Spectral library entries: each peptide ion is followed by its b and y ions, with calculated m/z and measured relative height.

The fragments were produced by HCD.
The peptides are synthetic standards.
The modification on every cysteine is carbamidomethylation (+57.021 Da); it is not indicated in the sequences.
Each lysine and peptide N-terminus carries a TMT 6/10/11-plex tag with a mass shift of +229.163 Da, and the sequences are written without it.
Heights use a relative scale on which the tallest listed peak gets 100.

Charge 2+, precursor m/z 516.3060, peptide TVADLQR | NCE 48
175.119	93	y1
303.178	10	y2
331.218	31	b1
416.262	63	y3
430.286	28	b2
501.323	19	b3
531.289	3	y4
602.326	5	y5
616.350	100	b4
701.394	6	y6
729.434	4	b5

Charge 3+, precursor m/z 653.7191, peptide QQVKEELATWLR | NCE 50
175.119	100	y1
288.203	12	y2
358.229	52	b1
471.810	11	b4^2
474.282	10	y3
486.287	56	b2
536.332	21	b5^2
575.330	6	y4
585.356	25	b3
600.853	60	b6^2
646.367	10	y5
657.395	17	b7^2
692.914	6	b8^2
759.451	15	y6
801.464	3	y11^2
888.494	11	y7
1017.536	11	y8

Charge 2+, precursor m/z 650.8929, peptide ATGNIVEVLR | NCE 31
175.119	92	y1
288.203	6	y2
301.207	50	b1
387.271	63	y3
402.255	20	b2
459.276	6	b3
516.314	3	y4
573.319	27	b4
615.382	10	y5
686.403	60	b5
728.466	8	y6
785.472	39	b6
842.509	6	y7
899.531	23	y8
914.514	100	b7
1000.579	59	y9
1013.583	58	b8
1126.667	44	b9

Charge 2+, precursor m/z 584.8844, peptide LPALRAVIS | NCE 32
219.134	3	y2
343.254	50	b1
390.768	9	b5^2
426.287	3	b6^2
475.821	16	b7^2
511.344	4	b3
532.363	34	b8^2
624.428	4	b4
729.462	2	y7
826.515	100	y8

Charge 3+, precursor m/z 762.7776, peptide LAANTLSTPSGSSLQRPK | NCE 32
343.254	50	b1
414.291	33	b2
473.328	50	y2
485.328	33	b3
599.371	33	b4
643.375	100	y10^2
693.899	33	y11^2
700.419	50	b5
737.415	50	y12^2
793.957	17	y13^2
813.503	33	b6
844.481	17	y14^2
900.535	33	b7
901.502	33	y15^2
907.502	17	b16^2
937.021	33	y16^2
972.539	50	y17^2
1001.583	33	b8
1285.743	67	y10
1473.822	17	y12

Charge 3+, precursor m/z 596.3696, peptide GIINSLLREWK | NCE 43
287.192	54	b1
376.276	98	y1
400.276	100	b2
424.253	9	y4^2
480.795	6	y5^2
513.360	70	b3
537.337	8	y6^2
548.856	32	b8^2
562.355	95	y2
580.853	10	y7^2
613.377	14	b9^2
627.403	84	b4
637.875	11	y8^2
691.398	75	y3
694.417	20	y9^2
706.417	6	b10^2
714.435	90	b5
750.959	5	y10^2
827.519	43	b6
847.499	4	y4
940.603	14	b7
1274.742	7	y8
1387.826	3	y9

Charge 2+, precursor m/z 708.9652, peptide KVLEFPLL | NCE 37
245.186	8	y2
342.239	21	y3
464.815	100	b4^2
489.307	4	y4
538.349	82	b5^2
586.876	33	b6^2
643.418	16	b7^2
686.497	6	b2
799.581	7	b3
928.623	23	b4
1075.692	13	b5

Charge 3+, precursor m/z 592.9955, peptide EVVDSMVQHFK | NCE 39
330.705	33	y3^2
359.213	12	b1
376.276	53	y1
394.734	2	y4^2
444.269	3	y5^2
458.281	17	b2
523.344	100	y2
553.305	3	y7^2
557.350	14	b3
627.821	2	b9^2
660.403	45	y3
672.377	48	b4
709.887	1	y10^2
759.409	64	b5
788.462	13	y4
887.530	3	y5
890.449	42	b6
989.518	16	b7
1117.576	9	b8
1220.630	1	y8